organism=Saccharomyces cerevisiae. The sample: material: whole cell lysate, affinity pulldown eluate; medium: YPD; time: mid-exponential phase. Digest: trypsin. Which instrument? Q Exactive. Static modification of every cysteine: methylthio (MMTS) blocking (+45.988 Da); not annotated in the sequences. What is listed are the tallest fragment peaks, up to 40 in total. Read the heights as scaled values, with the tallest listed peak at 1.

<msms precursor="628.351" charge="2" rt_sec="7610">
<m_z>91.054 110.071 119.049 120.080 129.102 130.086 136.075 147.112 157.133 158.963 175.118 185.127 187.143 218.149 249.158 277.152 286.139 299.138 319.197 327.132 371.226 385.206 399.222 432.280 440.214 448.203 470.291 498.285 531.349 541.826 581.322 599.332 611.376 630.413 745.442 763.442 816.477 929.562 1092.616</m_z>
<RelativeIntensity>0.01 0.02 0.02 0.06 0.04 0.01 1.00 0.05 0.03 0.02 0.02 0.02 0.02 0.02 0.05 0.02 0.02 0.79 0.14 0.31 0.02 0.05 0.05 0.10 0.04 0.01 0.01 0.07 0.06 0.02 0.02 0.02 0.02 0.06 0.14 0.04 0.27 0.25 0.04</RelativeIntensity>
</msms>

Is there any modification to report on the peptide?
No, none to report.

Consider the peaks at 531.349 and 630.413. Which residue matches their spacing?
The gap amounts to 99.064; the matching residue is valine (V) at residue mass 99.068.

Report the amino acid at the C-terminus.
K, that is, lysine.

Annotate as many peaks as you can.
{"129.102": "y1-H2O", "130.086": "y1-NH3", "136.075": "imm(Y)", "147.112": "y1", "157.133": "int. LA-CO", "185.127": "int. LA", "218.149": "y2", "249.158": "int. YL-CO", "277.152": "int. YL", "286.139": "int. ADV", "299.138": "a2", "319.197": "y3", "327.132": "b2", "385.206": "int. ADVV", "399.222": "int. LADV", "432.280": "y4", "440.214": "b3", "531.349": "y5", "630.413": "y6", "745.442": "y7", "816.477": "y8", "929.562": "y9", "1092.616": "y10"}

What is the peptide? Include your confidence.
YYLADVVLTAK
Confidence in the match: very high, 99%
Other contenders: none in contention

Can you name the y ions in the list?
y1, y2, y3, y4, y5, y6, y7, y8, y9 and y10.

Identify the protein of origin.
Transcription elongation factor SPT6 (SPT6, P23615), residues 599 to 609.

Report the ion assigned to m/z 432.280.
Ion y4 is the peak at m/z 432.280: the last 4 residues (LTAK), charge 1+.

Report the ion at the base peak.
The ion imm(Y) accounts for m/z 136.075: the immonium ion of tyrosine.